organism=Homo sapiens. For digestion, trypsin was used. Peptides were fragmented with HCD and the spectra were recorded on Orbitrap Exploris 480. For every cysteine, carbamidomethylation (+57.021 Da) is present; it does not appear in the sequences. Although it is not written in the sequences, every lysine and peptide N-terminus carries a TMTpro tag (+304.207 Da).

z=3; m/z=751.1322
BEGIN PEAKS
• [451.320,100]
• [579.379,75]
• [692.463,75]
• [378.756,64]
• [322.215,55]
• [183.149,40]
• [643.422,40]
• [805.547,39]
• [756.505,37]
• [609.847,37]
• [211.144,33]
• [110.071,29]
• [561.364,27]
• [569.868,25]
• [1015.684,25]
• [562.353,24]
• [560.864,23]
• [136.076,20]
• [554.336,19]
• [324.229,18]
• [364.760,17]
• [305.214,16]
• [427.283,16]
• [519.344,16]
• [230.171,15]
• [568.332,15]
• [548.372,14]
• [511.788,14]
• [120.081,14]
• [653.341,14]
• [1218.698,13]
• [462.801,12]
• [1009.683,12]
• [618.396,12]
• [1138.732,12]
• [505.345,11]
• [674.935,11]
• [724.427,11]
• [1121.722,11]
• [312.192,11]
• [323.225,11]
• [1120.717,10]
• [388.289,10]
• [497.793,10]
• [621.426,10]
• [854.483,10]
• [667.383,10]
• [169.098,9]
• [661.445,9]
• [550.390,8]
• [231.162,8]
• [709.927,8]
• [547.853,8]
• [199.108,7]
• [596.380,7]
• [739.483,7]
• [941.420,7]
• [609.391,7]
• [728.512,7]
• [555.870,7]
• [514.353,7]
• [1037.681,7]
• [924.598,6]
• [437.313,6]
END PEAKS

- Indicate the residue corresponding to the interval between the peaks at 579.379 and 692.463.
  A gap of 113.084 fits leucine or isoleucine (L/I), residue mass 113.084.

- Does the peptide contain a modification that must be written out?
  Yes, list phosphorylation on T3.

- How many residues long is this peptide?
  It contains 14 residues.

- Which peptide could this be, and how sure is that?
  RVT[+79.9663]LPAITPIILQK
Match probability: 0.99
Next best: -

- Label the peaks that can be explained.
  y1 451.32 | y2 579.38 | y3 692.46 | y4 805.55 | y6 1015.68 | b1++ 231.16 | b4 854.48 | b6++ 511.79 | b7++ 568.33 | b9++ 667.38 | y2-NH3 562.35 | b3-H3PO4 643.42 | b3-H3PO4++ 322.22 | b4-H3PO4 756.51 | b4-H3PO4++ 378.76 | b5-H3PO4++ 427.28 | b6-H3PO4 924.60 | b6-H3PO4++ 462.80 | b7-H3PO4 1037.68 | b7-H3PO4++ 519.34 | b8-H3PO4 1138.73 | b8-H2O 1218.70 | b8-H3PO4++ 569.87 | b8-H2O++ 609.85 | b9-H3PO4++ 618.40 | b10-H3PO4++ 674.94 | int. PA 169.10 | int. LP-CO 183.15 | int. TP 199.11 | int. LP 211.14 | int. ITP 312.19 | int. PII 324.23 | int. PIIL 437.31 | whole tag 305.21

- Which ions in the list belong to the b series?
  b1, b4, b6, b7 and b9.

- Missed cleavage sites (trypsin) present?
  1: after R1.